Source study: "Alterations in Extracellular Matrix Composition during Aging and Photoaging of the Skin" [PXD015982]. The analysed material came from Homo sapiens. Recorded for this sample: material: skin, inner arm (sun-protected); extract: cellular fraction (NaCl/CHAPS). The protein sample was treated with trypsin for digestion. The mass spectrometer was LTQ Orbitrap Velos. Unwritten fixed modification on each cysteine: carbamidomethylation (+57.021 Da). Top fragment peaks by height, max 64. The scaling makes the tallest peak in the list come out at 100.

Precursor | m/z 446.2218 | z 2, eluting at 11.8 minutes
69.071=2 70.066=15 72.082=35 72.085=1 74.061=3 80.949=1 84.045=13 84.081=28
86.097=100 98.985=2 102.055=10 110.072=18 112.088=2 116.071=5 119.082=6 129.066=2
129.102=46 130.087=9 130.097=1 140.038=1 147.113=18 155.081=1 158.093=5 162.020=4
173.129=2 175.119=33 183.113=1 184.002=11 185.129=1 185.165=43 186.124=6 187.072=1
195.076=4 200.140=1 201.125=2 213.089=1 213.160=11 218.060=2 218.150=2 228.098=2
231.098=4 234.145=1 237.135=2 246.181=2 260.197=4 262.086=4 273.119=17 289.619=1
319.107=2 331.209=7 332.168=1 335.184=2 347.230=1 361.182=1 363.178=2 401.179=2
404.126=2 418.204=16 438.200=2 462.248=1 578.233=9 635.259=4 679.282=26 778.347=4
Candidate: IVTCGADR
Conf.: very high, 99%
Mods: only the fixed ones | Formula: C35H62N12O13S | Monoisotopic mass: 890.4280 Da | Mass error: +1.2 ppm | Intensity explained: 57% | Cleavages seen: 6 of 7 | Source protein: Actin-related protein 2/3 complex subunit 1A (ARPC1A, Q92747) | Location: 67-74 | Species: Homo sapiens | Precursor neutral mass: 890.429 Da
Annotated peaks:
ion	m/z
imm. V	72.082
imm. T	74.061
imm. L/I	86.097
imm. R-NH3	112.088
int. GA	129.066
y1-NH3	158.093
int. VT-CO	173.129
y1	175.119
int. VT-H2O	183.113
a2	185.165
int. AD	187.072
int. VT	201.125
b2	213.160
int. CG	218.060
int. TC	262.086
y2-NH3	273.119
y5++	289.619
int. TCG	319.107
y3	361.182
y4-NH3	401.179
int. CGAD	404.126
y4	418.204
y5	578.233
y6	679.282
y7	778.347